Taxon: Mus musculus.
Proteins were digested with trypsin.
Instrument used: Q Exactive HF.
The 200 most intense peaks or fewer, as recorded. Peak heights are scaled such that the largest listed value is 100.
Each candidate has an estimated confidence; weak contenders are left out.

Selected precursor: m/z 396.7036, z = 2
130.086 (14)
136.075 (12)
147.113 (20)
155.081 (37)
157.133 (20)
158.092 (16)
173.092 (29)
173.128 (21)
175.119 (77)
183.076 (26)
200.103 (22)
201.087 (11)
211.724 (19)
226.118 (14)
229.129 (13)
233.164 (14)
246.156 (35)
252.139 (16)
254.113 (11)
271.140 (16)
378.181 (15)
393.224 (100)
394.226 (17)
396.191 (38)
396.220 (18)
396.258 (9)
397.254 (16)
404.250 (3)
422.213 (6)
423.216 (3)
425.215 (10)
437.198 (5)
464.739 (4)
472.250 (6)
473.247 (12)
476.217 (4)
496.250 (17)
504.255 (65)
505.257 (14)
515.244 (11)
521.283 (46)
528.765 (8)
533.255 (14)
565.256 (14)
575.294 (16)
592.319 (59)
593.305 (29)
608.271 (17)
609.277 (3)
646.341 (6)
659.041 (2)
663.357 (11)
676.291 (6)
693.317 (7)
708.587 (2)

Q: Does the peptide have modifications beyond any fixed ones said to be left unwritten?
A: No.

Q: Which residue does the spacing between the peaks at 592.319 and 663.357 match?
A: Gap 71.038: alanine (A), residue mass 71.037.

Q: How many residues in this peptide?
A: Length: 7 residues.

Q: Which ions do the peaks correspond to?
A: y(1) +R (175.119) | y(2) +A (246.156) | y(3) +F (393.224) | y(4) +Q (521.283) | y(5) +A (592.319) | y(6) +A (663.357) | b(2) +EA (201.087) | y(1)-NH3 (158.092) | y(2)-NH3 (229.129) | y(4)-NH3 (504.255) | y(5)-NH3 (575.294) | b(2)-H2O (183.076) | b(3)-H2O (254.113) | a(2) (173.092) | int(AQ) (200.103) | int(AAQ) (271.140) | y(3) iso1 (394.226) | y(4)-NH3 iso1 (505.257)

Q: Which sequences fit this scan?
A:
  EAAQFAR (prob. 99%)

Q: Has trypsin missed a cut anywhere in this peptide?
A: No.

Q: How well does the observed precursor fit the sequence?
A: The mass error is +0.1 ppm, as the calculated m/z is 396.7036.